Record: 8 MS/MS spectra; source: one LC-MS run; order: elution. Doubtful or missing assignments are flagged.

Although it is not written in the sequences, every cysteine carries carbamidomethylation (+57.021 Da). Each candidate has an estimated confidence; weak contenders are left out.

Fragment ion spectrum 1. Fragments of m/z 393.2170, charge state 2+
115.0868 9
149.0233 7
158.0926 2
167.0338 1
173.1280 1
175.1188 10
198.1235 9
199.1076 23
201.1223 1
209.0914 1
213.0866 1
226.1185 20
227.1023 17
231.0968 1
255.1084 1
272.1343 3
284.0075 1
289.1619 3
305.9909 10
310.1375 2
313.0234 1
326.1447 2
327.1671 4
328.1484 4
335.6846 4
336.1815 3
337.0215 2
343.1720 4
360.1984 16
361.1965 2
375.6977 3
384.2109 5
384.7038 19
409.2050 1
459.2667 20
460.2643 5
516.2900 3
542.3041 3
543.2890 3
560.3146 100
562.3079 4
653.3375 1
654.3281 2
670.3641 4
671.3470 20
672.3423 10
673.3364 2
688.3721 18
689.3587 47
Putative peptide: PQTVANR
Confidence in the match: 0.99
Backbone bonds with an ion: 6 of 6 | Measured neutral mass: 784.419 Da
Fragment matches:
m/z 175.1188: y1
m/z 289.1619: y2
m/z 360.1984: y3
m/z 459.2667: y4
m/z 560.3146: y5
m/z 688.3721: y6
m/z 226.1185: b2
m/z 327.1671: b3
m/z 158.0926: y1-NH3
m/z 272.1343: y2-NH3
m/z 343.1720: y3-NH3
m/z 542.3041: y5-H2O
m/z 543.2890: y5-NH3
m/z 670.3641: y6-H2O
m/z 671.3470: y6-NH3
m/z 335.6846: y6-H2O²⁺
m/z 209.0914: b2-NH3
m/z 310.1375: b3-NH3
m/z 409.2050: b4-NH3
m/z 198.1235: a2
m/z 384.2109: precursor-H2O²⁺
m/z 384.7038: precursor-NH3²⁺
m/z 173.1280: internal-TV-CO
m/z 201.1223: internal-TV

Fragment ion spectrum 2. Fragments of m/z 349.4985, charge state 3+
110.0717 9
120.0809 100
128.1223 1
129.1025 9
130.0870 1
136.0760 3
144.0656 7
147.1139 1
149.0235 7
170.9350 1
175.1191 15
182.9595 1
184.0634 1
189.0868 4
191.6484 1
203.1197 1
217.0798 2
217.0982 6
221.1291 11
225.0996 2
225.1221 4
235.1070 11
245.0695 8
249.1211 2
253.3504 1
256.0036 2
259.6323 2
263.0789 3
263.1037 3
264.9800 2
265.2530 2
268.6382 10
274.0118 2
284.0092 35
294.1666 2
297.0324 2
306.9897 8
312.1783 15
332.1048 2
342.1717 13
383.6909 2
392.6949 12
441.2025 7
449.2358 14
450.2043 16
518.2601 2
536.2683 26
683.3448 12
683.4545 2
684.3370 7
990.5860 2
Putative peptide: FDTFSHHR
Confidence in the match: 0.99
Backbone bonds with an ion: 7 of 7 | Measured neutral mass: 1045.474 Da
Fragment matches:
m/z 175.1191: y1
m/z 312.1783: y2
m/z 449.2358: y3
m/z 225.1221: y3²⁺
m/z 536.2683: y4
m/z 268.6382: y4²⁺
m/z 683.3448: y5
m/z 342.1717: y5²⁺
m/z 392.6949: y6²⁺
m/z 450.2043: y7²⁺
m/z 263.1037: b2
m/z 294.1666: y2-H2O
m/z 518.2601: y4-H2O
m/z 259.6323: y4-H2O²⁺
m/z 383.6909: y6-H2O²⁺
m/z 441.2025: y7-H2O²⁺
m/z 235.1070: a2
m/z 189.0868: internal-DT-CO
m/z 217.0798: internal-DT
m/z 221.1291: internal-TF-CO
m/z 225.0996: internal-SH
m/z 249.1211: internal-TF
m/z 110.0717: H immonium
m/z 120.0809: F immonium

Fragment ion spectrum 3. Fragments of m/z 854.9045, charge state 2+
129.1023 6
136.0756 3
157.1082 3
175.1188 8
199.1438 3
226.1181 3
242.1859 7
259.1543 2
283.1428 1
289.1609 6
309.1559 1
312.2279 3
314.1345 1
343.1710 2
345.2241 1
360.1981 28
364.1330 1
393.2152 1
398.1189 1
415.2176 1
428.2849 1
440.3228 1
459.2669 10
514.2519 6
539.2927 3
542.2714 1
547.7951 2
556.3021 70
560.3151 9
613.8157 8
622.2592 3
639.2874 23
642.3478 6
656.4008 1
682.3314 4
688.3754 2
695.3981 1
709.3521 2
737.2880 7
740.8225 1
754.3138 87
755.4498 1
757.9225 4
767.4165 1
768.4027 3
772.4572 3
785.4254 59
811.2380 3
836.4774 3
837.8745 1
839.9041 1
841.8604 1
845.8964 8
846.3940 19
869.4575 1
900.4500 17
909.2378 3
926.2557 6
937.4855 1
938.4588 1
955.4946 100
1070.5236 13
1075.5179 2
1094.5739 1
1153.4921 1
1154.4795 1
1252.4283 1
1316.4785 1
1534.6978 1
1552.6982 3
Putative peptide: RFYGDDPQSSPNLGR
Confidence in the match: 0.99
Backbone bonds with an ion: 7 of 14 | Measured neutral mass: 1707.794 Da
Fragment matches:
m/z 175.1188: y1
m/z 345.2241: y3
m/z 459.2669: y4
m/z 955.4946: y9
m/z 1070.5236: y10
m/z 1552.6982: y14
m/z 639.2874: b5
m/z 754.3138: b6
m/z 1153.4921: b10
m/z 1534.6978: b14
m/z 157.1082: y1-H2O
m/z 539.2927: y5-NH3
m/z 937.4855: y9-H2O
m/z 622.2592: b5-NH3
m/z 737.2880: b6-NH3
m/z 845.8964: precursor-H2O²⁺
m/z 846.3940: precursor-NH3²⁺
m/z 226.1181: internal-PQ
m/z 136.0756: Y immonium

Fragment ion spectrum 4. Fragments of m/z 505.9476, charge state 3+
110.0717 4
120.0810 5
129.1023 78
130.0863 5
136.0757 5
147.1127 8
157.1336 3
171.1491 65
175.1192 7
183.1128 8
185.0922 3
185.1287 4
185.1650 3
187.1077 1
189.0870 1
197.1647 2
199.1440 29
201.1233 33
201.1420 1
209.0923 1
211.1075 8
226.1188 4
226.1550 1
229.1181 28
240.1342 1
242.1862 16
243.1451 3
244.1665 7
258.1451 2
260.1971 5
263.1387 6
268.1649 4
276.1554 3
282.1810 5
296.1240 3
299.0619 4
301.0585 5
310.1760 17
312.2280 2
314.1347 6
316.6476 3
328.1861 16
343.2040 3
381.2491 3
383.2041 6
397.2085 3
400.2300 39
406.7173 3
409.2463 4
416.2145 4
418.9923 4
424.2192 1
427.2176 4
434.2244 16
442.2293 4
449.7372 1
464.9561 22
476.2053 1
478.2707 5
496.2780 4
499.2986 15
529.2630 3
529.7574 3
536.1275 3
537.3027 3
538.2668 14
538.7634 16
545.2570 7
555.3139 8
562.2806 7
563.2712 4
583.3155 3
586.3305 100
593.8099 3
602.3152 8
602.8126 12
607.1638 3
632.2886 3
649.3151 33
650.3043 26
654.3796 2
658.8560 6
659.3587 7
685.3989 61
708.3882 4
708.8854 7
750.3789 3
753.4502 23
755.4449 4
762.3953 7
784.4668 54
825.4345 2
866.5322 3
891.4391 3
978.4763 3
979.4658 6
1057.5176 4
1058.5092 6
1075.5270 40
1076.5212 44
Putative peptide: VVLKPSEISQGTEK via the M+1 peak
Confidence in the match: 0.50
Not ruled out: VVLKPSEISQ[+0.9840]GTEK 0.35
Measured neutral mass: 1514.821 Da (M+1 peak)
Fragment matches (first sequence):
m/z 147.1127: y1
m/z 276.1554: y2
m/z 434.2244: y4
m/z 562.2806: y5
m/z 649.3151: y6
m/z 762.3953: y7
m/z 891.4391: y8
m/z 978.4763: y9
m/z 1075.5270: y10
m/z 538.2668: y10²⁺
m/z 602.3152: y11²⁺
m/z 658.8560: y12²⁺
m/z 708.3882: y13²⁺
m/z 199.1440: b2
m/z 312.2280: b3
m/z 753.4502: b7
m/z 866.5322: b8
m/z 129.1023: y1-H2O
m/z 130.0863: y1-NH3
m/z 258.1451: y2-H2O
m/z 416.2145: y4-H2O
m/z 545.2570: y5-NH3
m/z 632.2886: y6-NH3
m/z 316.6476: y6-NH3²⁺
m/z 1057.5176: y10-H2O
m/z 1058.5092: y10-NH3
m/z 529.2630: y10-H2O²⁺
m/z 529.7574: y10-NH3²⁺
m/z 171.1491: a2
m/z 296.1240: internal-PSE-H2O
m/z 314.1347: internal-PSE
m/z 427.2176: internal-PSEI
m/z 442.2293: internal-KPSE
m/z 538.7634: y10²⁺ iso1
m/z 602.8126: y11²⁺ iso1
m/z 659.3587: y12²⁺ iso1
m/z 708.8854: y13²⁺ iso1
m/z 1076.5212: y10 iso1

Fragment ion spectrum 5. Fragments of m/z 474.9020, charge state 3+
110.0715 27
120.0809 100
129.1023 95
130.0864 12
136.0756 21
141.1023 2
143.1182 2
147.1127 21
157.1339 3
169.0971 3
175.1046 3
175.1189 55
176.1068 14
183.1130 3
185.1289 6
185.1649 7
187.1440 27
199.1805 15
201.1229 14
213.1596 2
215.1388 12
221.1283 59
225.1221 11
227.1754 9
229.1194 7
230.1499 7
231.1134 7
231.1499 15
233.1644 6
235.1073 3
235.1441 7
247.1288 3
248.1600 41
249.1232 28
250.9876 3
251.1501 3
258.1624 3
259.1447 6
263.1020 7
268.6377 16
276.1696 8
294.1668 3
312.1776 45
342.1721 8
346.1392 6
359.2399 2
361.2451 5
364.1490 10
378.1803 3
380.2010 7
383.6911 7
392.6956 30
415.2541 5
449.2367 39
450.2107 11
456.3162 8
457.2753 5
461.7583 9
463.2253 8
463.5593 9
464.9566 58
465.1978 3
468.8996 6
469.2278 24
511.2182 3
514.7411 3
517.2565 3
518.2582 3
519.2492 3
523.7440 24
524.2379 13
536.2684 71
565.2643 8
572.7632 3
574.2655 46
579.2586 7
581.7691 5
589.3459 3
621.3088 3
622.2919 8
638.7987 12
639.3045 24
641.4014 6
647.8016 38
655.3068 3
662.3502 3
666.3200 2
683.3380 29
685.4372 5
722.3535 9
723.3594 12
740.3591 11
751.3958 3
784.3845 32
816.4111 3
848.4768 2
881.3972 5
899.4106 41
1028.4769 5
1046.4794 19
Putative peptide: KFTFDTFSHHR
Confidence in the match: 0.99
Backbone bonds with an ion: 10 of 10 | Measured neutral mass: 1421.684 Da
Fragment matches:
m/z 175.1189: y1
m/z 312.1776: y2
m/z 449.2367: y3
m/z 225.1221: y3²⁺
m/z 536.2684: y4
m/z 268.6377: y4²⁺
m/z 683.3380: y5
m/z 342.1721: y5²⁺
m/z 784.3845: y6
m/z 392.6956: y6²⁺
m/z 899.4106: y7
m/z 450.2107: y7²⁺
m/z 1046.4794: y8
m/z 523.7440: y8²⁺
m/z 574.2655: y9²⁺
m/z 647.8016: y10²⁺
m/z 276.1696: b2
m/z 740.3591: b6
m/z 294.1668: y2-H2O
m/z 518.2582: y4-H2O
m/z 383.6911: y6-H2O²⁺
m/z 881.3972: y7-H2O
m/z 1028.4769: y8-H2O
m/z 514.7411: y8-H2O²⁺
m/z 565.2643: y9-H2O²⁺
m/z 638.7987: y10-H2O²⁺
m/z 258.1624: b2-H2O
m/z 259.1447: b2-NH3
m/z 621.3088: b5-H2O
m/z 622.2919: b5-NH3
m/z 722.3535: b6-H2O
m/z 468.8996: precursor-H2O³⁺
m/z 469.2278: precursor-NH3³⁺
m/z 221.1283: internal-FT-CO
m/z 231.1134: internal-FT-H2O
m/z 235.1073: internal-FS
m/z 249.1232: internal-FT
m/z 263.1020: internal-FD
m/z 346.1392: internal-TFD-H2O
m/z 364.1490: internal-TFD
m/z 465.1978: internal-TFDT
m/z 511.2182: internal-FTFD
m/z 110.0715: H immonium
m/z 120.0809: F immonium

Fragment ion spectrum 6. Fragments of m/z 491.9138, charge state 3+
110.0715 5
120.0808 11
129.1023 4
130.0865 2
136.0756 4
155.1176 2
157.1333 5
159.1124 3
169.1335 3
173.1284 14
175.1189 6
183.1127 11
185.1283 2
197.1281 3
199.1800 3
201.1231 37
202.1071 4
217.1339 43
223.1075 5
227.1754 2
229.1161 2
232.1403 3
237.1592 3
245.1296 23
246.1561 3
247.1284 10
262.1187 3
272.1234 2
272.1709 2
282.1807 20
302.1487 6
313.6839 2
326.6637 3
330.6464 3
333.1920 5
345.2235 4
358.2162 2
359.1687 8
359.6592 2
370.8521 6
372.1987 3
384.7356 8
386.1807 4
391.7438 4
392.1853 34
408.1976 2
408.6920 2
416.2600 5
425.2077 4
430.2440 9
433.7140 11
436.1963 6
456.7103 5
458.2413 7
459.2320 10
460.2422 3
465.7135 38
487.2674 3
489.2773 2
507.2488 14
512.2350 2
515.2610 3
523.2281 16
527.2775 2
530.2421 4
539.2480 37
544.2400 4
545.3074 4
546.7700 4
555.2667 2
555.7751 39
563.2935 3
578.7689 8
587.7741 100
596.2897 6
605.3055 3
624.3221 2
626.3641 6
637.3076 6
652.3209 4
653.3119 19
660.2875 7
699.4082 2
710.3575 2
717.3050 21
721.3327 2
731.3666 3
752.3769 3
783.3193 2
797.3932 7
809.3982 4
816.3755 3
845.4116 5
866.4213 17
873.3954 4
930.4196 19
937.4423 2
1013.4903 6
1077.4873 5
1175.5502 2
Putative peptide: LSVPFGGVGHSGM[+15.9949]GR
Confidence in the match: 0.99
Backbone bonds with an ion: 12 of 14 | Measured neutral mass: 1472.720 Da
Fragment matches:
m/z 175.1189: y1
m/z 232.1403: y2
m/z 436.1963: y4
m/z 523.2281: y5
m/z 262.1187: y5²⁺
m/z 660.2875: y6
m/z 330.6464: y6²⁺
m/z 717.3050: y7
m/z 816.3755: y8
m/z 408.6920: y8²⁺
m/z 873.3954: y9
m/z 930.4196: y10
m/z 465.7135: y10²⁺
m/z 1077.4873: y11
m/z 539.2480: y11²⁺
m/z 587.7741: y12²⁺
m/z 392.1853: y12³⁺
m/z 637.3076: y13²⁺
m/z 425.2077: y13³⁺
m/z 201.1231: b2
m/z 372.1987: y4-CH4SO
m/z 459.2320: y5-CH4SO
m/z 596.2897: y6-CH4SO
m/z 653.3119: y7-CH4SO
m/z 752.3769: y8-CH4SO
m/z 809.3982: y9-CH4SO
m/z 866.4213: y10-CH4SO
m/z 433.7140: y10-CH4SO²⁺
m/z 456.7103: y10-H2O²⁺
m/z 1013.4903: y11-CH4SO
m/z 507.2488: y11-CH4SO²⁺
m/z 530.2421: y11-H2O²⁺
m/z 555.7751: y12-CH4SO²⁺
m/z 578.7689: y12-H2O²⁺
m/z 605.3055: y13-CH4SO²⁺
m/z 183.1127: b2-H2O
m/z 282.1807: b3-H2O
m/z 173.1284: a2
m/z 169.1335: internal-VP-CO
m/z 197.1281: internal-VP
m/z 217.1339: internal-PF-CO
m/z 245.1296: internal-PF
m/z 302.1487: internal-PFG
m/z 359.1687: internal-PFGG
m/z 458.2413: internal-PFGGV
m/z 515.2610: internal-PFGGVG
m/z 110.0715: H immonium
m/z 120.0808: F immonium

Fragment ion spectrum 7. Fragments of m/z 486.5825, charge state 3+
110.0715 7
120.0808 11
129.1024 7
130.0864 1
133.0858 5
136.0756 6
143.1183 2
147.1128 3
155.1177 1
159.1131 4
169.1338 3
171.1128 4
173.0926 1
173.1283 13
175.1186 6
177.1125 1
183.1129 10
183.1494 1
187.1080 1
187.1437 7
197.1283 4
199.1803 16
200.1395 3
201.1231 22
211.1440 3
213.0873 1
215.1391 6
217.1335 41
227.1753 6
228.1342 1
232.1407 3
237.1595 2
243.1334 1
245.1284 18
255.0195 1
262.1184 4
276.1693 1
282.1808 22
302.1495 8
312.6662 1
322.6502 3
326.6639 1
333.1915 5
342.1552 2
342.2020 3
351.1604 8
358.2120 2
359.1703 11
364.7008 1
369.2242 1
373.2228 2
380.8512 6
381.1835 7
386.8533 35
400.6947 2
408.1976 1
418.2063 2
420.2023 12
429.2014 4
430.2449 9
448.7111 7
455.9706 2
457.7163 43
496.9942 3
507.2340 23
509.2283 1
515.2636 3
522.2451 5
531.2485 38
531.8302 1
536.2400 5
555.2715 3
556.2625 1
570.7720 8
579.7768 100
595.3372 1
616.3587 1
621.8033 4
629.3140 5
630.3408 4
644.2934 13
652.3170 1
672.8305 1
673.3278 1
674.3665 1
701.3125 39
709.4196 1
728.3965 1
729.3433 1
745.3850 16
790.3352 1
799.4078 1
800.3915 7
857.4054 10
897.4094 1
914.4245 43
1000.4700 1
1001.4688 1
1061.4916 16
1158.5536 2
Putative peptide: LSVPFGGVGHSGMGR
Confidence in the match: 0.99
Backbone bonds with an ion: 13 of 14 | Measured neutral mass: 1456.726 Da
Fragment matches:
m/z 175.1186: y1
m/z 232.1407: y2
m/z 420.2023: y4
m/z 507.2340: y5
m/z 644.2934: y6
m/z 322.6502: y6²⁺
m/z 701.3125: y7
m/z 351.1604: y7²⁺
m/z 400.6947: y8²⁺
m/z 857.4054: y9
m/z 429.2014: y9²⁺
m/z 914.4245: y10
m/z 457.7163: y10²⁺
m/z 1061.4916: y11
m/z 531.2485: y11²⁺
m/z 1158.5536: y12
m/z 579.7768: y12²⁺
m/z 386.8533: y12³⁺
m/z 629.3140: y13²⁺
m/z 672.8305: y14²⁺
m/z 201.1231: b2
m/z 342.1552: y7-H2O²⁺
m/z 448.7111: y10-H2O²⁺
m/z 522.2451: y11-H2O²⁺
m/z 570.7720: y12-H2O²⁺
m/z 183.1129: b2-H2O
m/z 282.1808: b3-H2O
m/z 173.1283: a2
m/z 159.1131: internal-SV-CO
m/z 169.1338: internal-VP-CO
m/z 187.1080: internal-SV
m/z 197.1283: internal-VP
m/z 217.1335: internal-PF-CO
m/z 245.1284: internal-PF
m/z 262.1184: internal-FGG
m/z 302.1495: internal-PFG
m/z 359.1703: internal-PFGG
m/z 515.2636: internal-PFGGVG
m/z 110.0715: H immonium
m/z 120.0808: F immonium
m/z 673.3278: y14²⁺ iso1

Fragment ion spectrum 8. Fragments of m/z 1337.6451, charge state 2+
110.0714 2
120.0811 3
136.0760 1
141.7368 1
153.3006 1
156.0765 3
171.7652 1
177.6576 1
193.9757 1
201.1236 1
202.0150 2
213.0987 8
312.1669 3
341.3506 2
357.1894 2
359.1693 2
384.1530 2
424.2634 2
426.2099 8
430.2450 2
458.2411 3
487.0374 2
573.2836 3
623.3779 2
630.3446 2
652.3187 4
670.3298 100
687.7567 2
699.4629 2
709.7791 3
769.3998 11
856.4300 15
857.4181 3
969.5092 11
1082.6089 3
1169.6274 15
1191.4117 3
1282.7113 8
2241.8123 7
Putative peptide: TSSGSFGGNEGFTYISLLSVPFGGVGH
Confidence in the match: 0.90
Backbone bonds with an ion: 12 of 26 | Measured neutral mass: 2673.276 Da
Fragment matches:
m/z 156.0765: y1
m/z 213.0987: y2
m/z 312.1669: y3
m/z 426.2099: y5
m/z 573.2836: y6
m/z 670.3298: y7
m/z 769.3998: y8
m/z 856.4300: y9
m/z 969.5092: y10
m/z 1082.6089: y11
m/z 1169.6274: y12
m/z 1282.7113: y13
m/z 201.1236: internal-IS
m/z 359.1693: internal-PFGG
m/z 458.2411: internal-PFGGV
m/z 110.0714: H immonium
m/z 120.0811: F immonium
m/z 136.0760: Y immonium

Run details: The sample under study is from Homo sapiens. Which fragmentation method? HCD.